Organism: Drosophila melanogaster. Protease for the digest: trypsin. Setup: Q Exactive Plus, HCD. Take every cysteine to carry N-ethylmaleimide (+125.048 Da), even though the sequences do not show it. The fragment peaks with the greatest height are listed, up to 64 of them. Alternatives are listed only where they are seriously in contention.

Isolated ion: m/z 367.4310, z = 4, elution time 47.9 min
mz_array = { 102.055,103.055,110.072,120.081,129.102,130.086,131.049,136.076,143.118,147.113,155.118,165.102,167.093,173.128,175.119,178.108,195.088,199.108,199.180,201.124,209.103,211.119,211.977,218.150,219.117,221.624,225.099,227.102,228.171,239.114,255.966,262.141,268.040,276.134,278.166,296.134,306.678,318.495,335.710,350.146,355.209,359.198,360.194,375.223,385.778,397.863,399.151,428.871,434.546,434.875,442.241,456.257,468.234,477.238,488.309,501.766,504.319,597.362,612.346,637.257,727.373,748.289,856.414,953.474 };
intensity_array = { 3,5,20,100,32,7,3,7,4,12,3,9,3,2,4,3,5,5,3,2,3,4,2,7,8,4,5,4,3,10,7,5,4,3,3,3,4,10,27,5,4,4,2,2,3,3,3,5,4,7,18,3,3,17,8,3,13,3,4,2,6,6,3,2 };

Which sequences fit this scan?
FQTHPEN(deam)GLSHAK (99%)

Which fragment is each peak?
102.055 -> imm. E; 110.072 -> imm. H; 120.081 -> imm. F; 129.102 -> y1-H2O; 130.086 -> y1-NH3; 147.113 -> y1; 178.108 -> y3++; 199.108 -> int PE-CO; 201.124 -> y2-NH3; 209.103 -> int HA; 211.119 -> int TH-CO; 218.150 -> y2; 221.624 -> y4++; 225.099 -> int SH; 227.102 -> int PE; 239.114 -> int TH; 276.134 -> b2; 278.166 -> y5++; 296.134 -> int SHA; 306.678 -> y6++; 318.495 -> y9+++; 355.209 -> y3; 397.863 -> y11+++; 399.151 -> int PEN(deam)G; 442.241 -> y4; 468.234 -> y9-H2O++; 477.238 -> y9++; 612.346 -> y6; 727.373 -> y7; 856.414 -> y8; 953.474 -> y9

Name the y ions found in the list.
y1, y2, y3, y4, y5, y6, y7, y8, y9 and y11.

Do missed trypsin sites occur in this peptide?
No, none.

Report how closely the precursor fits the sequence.
The theoretical m/z is 367.4310, which gives an error of -0.1 ppm.